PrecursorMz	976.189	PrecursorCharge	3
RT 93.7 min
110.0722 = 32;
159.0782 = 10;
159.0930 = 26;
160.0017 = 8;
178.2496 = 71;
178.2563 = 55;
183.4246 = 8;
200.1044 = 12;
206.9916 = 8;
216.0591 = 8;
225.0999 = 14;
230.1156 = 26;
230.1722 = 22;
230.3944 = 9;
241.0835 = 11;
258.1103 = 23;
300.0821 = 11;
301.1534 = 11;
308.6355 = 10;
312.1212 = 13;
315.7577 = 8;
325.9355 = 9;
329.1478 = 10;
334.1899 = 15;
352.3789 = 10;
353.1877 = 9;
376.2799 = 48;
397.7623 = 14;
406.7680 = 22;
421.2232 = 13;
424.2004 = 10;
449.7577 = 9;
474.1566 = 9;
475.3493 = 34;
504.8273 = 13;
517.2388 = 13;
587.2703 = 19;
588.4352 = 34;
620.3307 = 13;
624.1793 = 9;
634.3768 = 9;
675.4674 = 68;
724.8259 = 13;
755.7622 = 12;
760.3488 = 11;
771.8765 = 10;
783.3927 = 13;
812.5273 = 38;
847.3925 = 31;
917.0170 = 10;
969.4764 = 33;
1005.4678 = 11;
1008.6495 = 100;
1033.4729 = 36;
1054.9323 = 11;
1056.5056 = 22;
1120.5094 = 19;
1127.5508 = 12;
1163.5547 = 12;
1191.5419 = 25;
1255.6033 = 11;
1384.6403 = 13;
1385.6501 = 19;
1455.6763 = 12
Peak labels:
376.2799 y1
475.3493 y2
588.4352 y3
675.4674 y4
812.5273 y5
406.7680 y5^2
1008.6495 y7
504.8273 y7^2
847.3925 b5
1033.4729 b6
1120.5094 b7
1191.5419 b8
397.7623 y5-18^2
620.3307 b4-64
783.3927 b5-64
969.4764 b6-64
1056.5056 b7-64
1127.5508 b8-64
1255.6033 b9-64
1163.5547 a8
159.0782 int SA
200.1044 int AQ
225.0999 int HS
230.1156 int ATG
258.1103 int QE
301.1534 int AATG
329.1478 int AQE
334.1899 int PVH
421.2232 int PVHS
110.0722 Imm-H
159.0930 Imm-W
230.1722 tag ion
Best match: [TMT6plex]-YGM[Oxidation]SYWSAQEAATGAVPVHSLVK[TMT6plex] (0.90)
Modified residues: a TMT 6/10/11-plex tag on the N-terminus, oxidation on M3 and a TMT 6/10/11-plex tag on K23
Monoisotopic mass: 2925.5101 Da
Bond coverage: 10 of 22
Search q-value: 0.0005
Protein: Rhodanese domain protein (Dhaf_1508, B8FP35)
Position in protein: 309-331
Measured neutral mass: 2925.545 Da

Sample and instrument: In terms of species, the sample is from Desulfitobacterium hafniense DCB-2. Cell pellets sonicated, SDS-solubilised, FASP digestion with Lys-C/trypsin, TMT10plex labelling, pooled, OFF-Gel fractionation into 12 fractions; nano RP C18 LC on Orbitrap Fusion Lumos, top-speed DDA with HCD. Sample conditions: strain: DCB-2; material: cells; extract: OFF-Gel peptide fraction; fraction: 09. Peptides were produced with trypsin as the protease. Fragmentation: HCD; instrument: Orbitrap Fusion Lumos.